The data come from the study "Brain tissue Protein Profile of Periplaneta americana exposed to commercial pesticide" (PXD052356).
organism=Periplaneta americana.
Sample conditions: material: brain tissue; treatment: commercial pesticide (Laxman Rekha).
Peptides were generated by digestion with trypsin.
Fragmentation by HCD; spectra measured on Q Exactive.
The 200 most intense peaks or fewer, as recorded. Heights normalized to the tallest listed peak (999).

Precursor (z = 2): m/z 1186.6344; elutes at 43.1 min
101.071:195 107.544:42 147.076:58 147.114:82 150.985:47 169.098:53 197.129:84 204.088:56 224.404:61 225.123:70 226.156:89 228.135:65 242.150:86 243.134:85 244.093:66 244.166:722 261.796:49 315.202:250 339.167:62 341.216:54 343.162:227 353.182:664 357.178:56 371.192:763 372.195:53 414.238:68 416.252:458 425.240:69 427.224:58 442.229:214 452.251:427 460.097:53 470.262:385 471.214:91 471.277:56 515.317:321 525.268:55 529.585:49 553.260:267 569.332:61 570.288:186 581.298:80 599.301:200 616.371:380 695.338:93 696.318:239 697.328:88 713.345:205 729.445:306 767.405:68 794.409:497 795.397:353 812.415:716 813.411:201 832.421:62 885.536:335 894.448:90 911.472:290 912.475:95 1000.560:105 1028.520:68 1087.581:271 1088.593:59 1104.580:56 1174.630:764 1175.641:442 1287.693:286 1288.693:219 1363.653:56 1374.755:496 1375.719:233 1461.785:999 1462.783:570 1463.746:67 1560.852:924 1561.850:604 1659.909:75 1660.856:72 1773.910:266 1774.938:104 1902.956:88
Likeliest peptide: EIQVENVVSSLSSDGVLTVTAPK, very strong
Calculated monoisotopic mass: 2371.2482 Da
Precursor error: +2.5 ppm
Matched intensity: 84%
Bond coverage: 20 of 22
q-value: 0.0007
Source protein: SHSP domain-containing protein (ANN_15856, A0ABQ8SIJ9)
Residues: 122-144
Protein's organism: Periplaneta americana
Residues the ladder does not order: E1-I2, G15-V16
Assignments:
101.071 Q immonium
147.114 y1
169.098 AP internal
225.123 b2-18
226.156 y2-18
228.135 QV internal
242.150 IQ internal
243.134 b2
244.093 EN internal
244.166 y2
315.202 y3
339.167 QVE-18 internal
341.216 IQV internal
343.162 VEN internal
353.182 b3-18
357.178 QVE internal
371.192 b3
372.195 b3 13C
416.252 y4
442.229 VENV internal
452.251 b4-18
470.262 b4
515.317 y5
581.298 b5-18
599.301 b5
616.371 y6
695.338 b6-18
696.318 b6-17
713.345 b6
729.445 y7
794.409 b7-18
795.397 b7-17
812.415 b7
885.536 y9
894.448 b8-17
911.472 b8
912.475 b8 13C
1000.560 y10
1087.581 y11
1088.593 y11 13C
1174.630 y12
1175.641 y12 13C
1287.693 y13
1288.693 y13 13C
1374.755 y14
1461.785 y15
1462.783 y15 13C
1560.852 y16
1561.850 y16 13C
1659.909 y17